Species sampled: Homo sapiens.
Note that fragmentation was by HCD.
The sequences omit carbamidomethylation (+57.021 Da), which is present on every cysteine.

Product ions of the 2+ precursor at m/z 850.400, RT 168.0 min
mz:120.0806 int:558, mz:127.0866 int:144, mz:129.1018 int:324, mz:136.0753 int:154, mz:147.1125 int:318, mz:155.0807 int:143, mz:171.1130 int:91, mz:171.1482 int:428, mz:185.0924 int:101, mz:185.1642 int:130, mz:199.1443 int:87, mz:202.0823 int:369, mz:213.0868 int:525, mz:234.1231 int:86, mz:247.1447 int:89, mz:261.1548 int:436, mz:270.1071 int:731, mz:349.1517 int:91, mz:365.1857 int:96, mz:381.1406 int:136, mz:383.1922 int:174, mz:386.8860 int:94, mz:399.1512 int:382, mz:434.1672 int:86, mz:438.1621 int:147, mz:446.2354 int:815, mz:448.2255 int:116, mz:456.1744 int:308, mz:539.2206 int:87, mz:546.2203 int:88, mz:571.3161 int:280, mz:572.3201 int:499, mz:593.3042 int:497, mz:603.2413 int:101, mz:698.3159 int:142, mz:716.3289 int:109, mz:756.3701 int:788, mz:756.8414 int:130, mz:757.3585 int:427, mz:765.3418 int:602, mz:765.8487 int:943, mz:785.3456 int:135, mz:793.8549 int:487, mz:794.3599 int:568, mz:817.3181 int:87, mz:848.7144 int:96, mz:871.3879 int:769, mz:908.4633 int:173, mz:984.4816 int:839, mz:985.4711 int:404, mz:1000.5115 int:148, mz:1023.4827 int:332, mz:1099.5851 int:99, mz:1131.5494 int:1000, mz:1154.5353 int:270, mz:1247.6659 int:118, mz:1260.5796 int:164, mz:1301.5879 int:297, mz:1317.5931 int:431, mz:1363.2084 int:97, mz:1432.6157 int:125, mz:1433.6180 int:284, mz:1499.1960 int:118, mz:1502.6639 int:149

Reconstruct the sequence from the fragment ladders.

Precursor m/z = 850.400, charge = 2+, neutral mass = 1698.785 Da.

Beginning at water plus a proton (19.018), read the y ions from the C-terminus:
y1 147.1125: +128.0947 = K
y2 261.1548: +114.0423 = N
y4 446.2354: +185.0806 = possibly A + N, or G + Q
y5 593.3042: +147.0688 = F
y6 756.3701: +163.0659 = Y
y7 871.3879: +115.0178 = D
y8 984.4816: +113.0937 = L/I
y9 1131.5494: +147.0678 = F
y10 1260.5796: +129.0302 = E
y11 1317.5931: +57.0135 = G
y12 1432.6157: +115.0226 = D
Last y ion to MH+: 267.18 = an unassigned stretch

b ions in order from the N-terminus, measured from a proton (1.007):
b2 171.1130: +170.1057 = possibly A + V, or G + L/I
b4 383.1922: +212.0792 = possibly D + P
b 716.3289: +333.1367 = possibly F + W

Between the cleavages of b 171.1130 and y 1432.6157, by the precursor mass: 97.07 = P

So far the sequence reads {170.1057}PDGEFLDYF{185.0806}NK, with masses in place of the unread parts. Leu and Ile weigh the same, so both are written L.

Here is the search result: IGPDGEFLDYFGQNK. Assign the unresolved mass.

IG weighs 170.106, for the gap of 170.1057.
GQ weighs 185.080, for the gap of 185.0806.
Calculated mass 1698.789 Da; observed 1698.785 Da.

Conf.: 99%
Fragment assignments: 120.0806 = Imm-F | 127.0866 = internal-GP-CO | 129.1018 = y(1)-H2O | 136.0753 = Imm-Y | 147.1125 = y(1) | 155.0807 = internal-GP | 171.1130 = b(2) | 185.0924 = internal-PD-CO | 213.0868 = internal-PD | 261.1548 = y(2) | 270.1071 = internal-GPD | 365.1857 = b(4)-H2O | 383.1922 = b(4) | 399.1512 = internal-PDGE | 446.2354 = y(4) | 546.2203 = internal-PDGEF | 593.3042 = y(5) | 698.3159 = b(7)-H2O | 716.3289 = b(7) | 756.3701 = y(6) | 756.8414 = y(13)-NH3++ | 765.3418 = y(13)++ | 765.8487 = y(13)++ isotope | 785.3456 = y(14)-NH3++ | 793.8549 = y(14)++ | 794.3599 = y(14)++ isotope | 871.3879 = y(7) | 984.4816 = y(8) | 1131.5494 = y(9) | 1260.5796 = y(10) | 1317.5931 = y(11) | 1432.6157 = y(12)